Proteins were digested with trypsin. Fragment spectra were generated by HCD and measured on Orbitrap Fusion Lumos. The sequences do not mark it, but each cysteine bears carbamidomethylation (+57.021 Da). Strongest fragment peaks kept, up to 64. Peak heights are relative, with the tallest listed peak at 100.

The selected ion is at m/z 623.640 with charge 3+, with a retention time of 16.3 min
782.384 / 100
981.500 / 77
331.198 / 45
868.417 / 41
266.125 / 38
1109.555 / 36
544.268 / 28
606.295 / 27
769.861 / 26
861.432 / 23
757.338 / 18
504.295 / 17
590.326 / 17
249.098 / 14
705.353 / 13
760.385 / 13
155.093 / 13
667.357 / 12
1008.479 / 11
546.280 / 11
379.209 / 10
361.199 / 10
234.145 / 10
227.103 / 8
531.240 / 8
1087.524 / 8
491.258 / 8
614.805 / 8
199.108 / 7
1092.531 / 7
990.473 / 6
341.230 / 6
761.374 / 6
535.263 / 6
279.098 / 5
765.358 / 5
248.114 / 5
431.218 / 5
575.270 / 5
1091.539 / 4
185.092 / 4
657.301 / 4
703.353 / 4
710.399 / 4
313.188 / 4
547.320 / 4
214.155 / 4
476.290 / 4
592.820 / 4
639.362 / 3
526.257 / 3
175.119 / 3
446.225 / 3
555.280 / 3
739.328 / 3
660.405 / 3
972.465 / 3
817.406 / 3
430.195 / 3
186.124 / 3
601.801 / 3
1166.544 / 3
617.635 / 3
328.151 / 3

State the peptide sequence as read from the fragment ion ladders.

The 3+ precursor ion, m/z 623.640, has neutral mass 1867.898 Da.

y series, C-terminal residue first, counted from water plus a proton (19.018):
y2 234.145: +215.127 = tentatively K + S, order unknown
y3 331.198: +97.053 = P
y4 446.225: +115.027 = D
y5 575.270: +129.045 = E
y7 760.385: +185.115 = tentatively G + K, order unknown
y8 861.432: +101.047 = T
y9 990.473: +129.041 = E
y10 1087.524: +97.051 = P
From the last y ion to the intact peptide (MH+): 781.38 = residues left unassigned

Beginning at a proton (1.007), read the b ions from the N-terminus:
b? 341.230: +340.223 = residues left unassigned
b? 504.295: +163.065 = Y
b? 667.357: +163.062 = Y
b? 782.384: +115.027 = D
b? 1008.479: +226.095 = tentatively E + P, order unknown
b? 1166.544: +158.065 = tentatively A + S, or G + T, order unknown

b 1166.544 plus y 760.385 differs from the neutral mass plus two protons by 57.02 = G
b 1166.544 plus y 575.270 differs from the neutral mass plus two protons by 128.10 = K

Reading, N- to C-terminus: <gap 340.223>YYDPETGKEDP<gap 215.127> (unresolved stretches are given as masses).

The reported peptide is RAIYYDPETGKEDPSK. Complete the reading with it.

- RAI: calculated 340.222, observed 340.223
- SK: calculated 215.127, observed 215.127
Calculated mass 1867.895 Da; observed 1867.898 Da.

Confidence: 99%
Marked peaks: 185.092 internal-PS | 186.124 internal-GK | 199.108 internal-PE-CO | 227.103 internal-PE | 234.145 y2+ | 279.098 internal-YD | 313.188 y3-H2O+ | 328.151 internal-PET | 331.198 y3+ | 341.230 b3+ | 430.195 internal-GKED | 431.218 y8++ | 446.225 y4+ | 504.295 b4+ | 535.263 y10-H2O++ | 544.268 y10++ | 575.270 y5+ | 617.635 prec-H2O+++ | 639.362 a5+ | 667.357 b5+ | 760.385 y7+ | 765.358 b6-NH3+ | 769.861 b13++ | 782.384 b6+ | 861.432 y8+ | 972.465 y9-H2O+ | 990.473 y9+ | 1008.479 b8+ | 1087.524 y10+ | 1166.544 b10+
Probably mixed in: HQIYDVTQSR, 2+, precursor 623.81. Ions: 175.119 y1+ | 266.125 b2+ | 379.209 b3+ | 491.258 y4+ | 590.326 y5+ | 657.301 b5+ | 705.353 y6+ | 868.417 y7+ | 981.500 y8+ | 1109.555 y9+